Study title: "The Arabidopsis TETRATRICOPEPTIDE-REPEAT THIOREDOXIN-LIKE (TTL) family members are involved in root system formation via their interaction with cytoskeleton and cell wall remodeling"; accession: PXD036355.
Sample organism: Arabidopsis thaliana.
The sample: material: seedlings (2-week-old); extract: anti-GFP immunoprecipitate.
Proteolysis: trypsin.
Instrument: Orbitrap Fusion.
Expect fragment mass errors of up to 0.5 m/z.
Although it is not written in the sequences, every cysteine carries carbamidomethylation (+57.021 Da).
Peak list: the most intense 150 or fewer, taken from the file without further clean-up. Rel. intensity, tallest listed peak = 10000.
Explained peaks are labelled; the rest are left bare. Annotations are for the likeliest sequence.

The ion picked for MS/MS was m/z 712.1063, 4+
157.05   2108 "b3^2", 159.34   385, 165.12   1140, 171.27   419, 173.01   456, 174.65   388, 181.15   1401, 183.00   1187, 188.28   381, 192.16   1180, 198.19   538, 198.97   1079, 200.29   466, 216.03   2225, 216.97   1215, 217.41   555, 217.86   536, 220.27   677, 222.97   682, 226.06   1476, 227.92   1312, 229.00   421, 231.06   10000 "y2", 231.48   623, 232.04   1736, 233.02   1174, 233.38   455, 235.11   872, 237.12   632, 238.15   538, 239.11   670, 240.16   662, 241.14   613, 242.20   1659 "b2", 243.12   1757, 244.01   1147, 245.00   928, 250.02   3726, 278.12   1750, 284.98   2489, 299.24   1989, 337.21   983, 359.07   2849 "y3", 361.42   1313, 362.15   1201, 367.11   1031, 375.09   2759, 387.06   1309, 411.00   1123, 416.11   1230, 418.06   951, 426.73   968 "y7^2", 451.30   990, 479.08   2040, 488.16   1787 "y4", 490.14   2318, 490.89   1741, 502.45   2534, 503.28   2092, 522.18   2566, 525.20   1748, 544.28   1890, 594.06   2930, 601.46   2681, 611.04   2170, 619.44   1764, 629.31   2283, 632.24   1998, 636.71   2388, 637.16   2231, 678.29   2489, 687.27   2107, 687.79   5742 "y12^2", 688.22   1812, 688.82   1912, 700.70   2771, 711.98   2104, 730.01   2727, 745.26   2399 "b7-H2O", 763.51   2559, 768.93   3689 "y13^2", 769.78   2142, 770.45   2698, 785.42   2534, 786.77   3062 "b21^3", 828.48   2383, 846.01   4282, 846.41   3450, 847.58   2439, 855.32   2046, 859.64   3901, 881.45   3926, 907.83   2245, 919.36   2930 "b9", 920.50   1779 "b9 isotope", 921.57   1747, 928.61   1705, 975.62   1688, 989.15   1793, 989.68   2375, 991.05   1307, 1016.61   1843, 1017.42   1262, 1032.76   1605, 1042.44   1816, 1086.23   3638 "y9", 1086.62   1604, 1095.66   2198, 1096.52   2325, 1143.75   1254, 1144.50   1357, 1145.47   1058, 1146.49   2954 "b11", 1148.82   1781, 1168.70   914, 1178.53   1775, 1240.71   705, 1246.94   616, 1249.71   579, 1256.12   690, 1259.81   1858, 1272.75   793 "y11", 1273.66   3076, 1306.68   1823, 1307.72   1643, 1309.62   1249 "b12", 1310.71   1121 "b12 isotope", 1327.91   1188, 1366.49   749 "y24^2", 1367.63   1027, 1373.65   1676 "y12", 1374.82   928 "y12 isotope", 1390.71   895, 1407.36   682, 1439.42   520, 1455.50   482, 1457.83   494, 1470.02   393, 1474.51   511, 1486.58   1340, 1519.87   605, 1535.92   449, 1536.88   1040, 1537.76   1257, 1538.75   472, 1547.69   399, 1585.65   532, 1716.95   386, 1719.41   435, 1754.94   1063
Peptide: LKASTDFVGLNYYTSVFSNHLEKPD (confidence 99%)
Chemical formula: C130H193N31O41
Calculated mass: 2844.3970 Da
Precursor mass error: -0.3 ppm
Share of listed intensity explained: 21%
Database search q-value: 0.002
Observed mass: 2844.396 Da
Termini: one end was not made by the enzyme